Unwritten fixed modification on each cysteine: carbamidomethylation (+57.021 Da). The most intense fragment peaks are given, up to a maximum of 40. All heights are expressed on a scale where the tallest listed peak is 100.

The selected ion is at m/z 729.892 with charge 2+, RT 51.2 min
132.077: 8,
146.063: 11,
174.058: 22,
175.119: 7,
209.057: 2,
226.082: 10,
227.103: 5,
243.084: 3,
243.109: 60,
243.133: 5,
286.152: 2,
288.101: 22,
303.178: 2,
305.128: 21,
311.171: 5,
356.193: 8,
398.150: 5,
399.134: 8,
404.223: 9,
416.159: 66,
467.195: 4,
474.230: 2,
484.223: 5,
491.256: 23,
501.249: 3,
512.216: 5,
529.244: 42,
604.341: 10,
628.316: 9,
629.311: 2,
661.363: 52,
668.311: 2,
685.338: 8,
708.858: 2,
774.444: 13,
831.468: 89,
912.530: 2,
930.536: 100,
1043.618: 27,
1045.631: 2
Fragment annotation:
- y1 +R, 175.119
- y2 +Q, 303.178
- y3 +T, 404.223
- y4 +S, 491.256
- y5 +I, 604.341
- y6 +G, 661.363
- y7 +L, 774.444
- y8 +G, 831.468
- y9 +V, 930.536
- y10 +I, 1043.618
- b1 +(+42.01)-M, 174.058
- b2 +N, 288.101
- b3 +Q, 416.159
- b4 +I, 529.244
- b5 +V, 628.316
- b6 +G, 685.338
- y2-17, 286.152
- y4-17, 474.230
- y9-18, 912.530
- b3-18, 398.150
- b3-17, 399.134
- b4-17, 512.216
- b6-17, 668.311
- a1, 146.063
- a4, 501.249
- internal NQ, 243.109
- internal NQI, 356.193
Top hit: (+42.01)-MNQIVGLGISTQR (0.99)
Modifications: acetylation on the N-terminus; Intensity explained: 89%; Bonds covered: 12 of 12; Protein match: Glycerol kinase 5 (GK5, Q6ZS86); Residues: 86-98; Protein's organism: Homo sapiens; Measured neutral mass: 1457.769 Da; Stretches of unproven order: none

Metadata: This one is from Homo sapiens. Spectra were acquired by HCD fragmentation.